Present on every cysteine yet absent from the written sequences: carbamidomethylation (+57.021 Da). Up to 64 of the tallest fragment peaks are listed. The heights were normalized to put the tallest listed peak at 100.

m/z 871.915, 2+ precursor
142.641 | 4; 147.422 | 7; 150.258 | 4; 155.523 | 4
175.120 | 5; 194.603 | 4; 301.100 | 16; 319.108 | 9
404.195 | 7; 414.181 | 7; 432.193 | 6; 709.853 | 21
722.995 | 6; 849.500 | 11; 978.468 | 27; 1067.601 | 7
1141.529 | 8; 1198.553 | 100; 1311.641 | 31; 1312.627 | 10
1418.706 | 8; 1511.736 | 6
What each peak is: 175.12 (y1), 301.10 (b3-H2O), 319.11 (b3), 404.20 (a4), 414.18 (b4-H2O), 432.19 (b4), 978.47 (y9), 1141.53 (y10), 1198.55 (y11), 1311.64 (y12)
Ranked matches:
1) ACSLLGYSSGELCGLR [90%]
Modifications: only the fixed ones; Molecular formula: C72H119N21O25S2; Calculated monoisotopic mass: 1741.8127 Da; Taxon: Trichoplusia ni; Measured neutral mass: 1741.815 Da; Order not fixed by the main ion series: A1-S3, S8-L15

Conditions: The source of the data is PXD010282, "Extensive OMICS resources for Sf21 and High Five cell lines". Species in the dataset: Spodoptera frugiperda and Trichoplusia ni. Recorded for this sample: strain: High Five; material: cells; extract: tryptic peptides, high pH reversed-phase prefractionated; method: MaxQuant Andromeda peak list, HCD FTMS. Proteolytic enzyme: trypsin. The software merged each recognised isotope cluster into one peak at charge 1.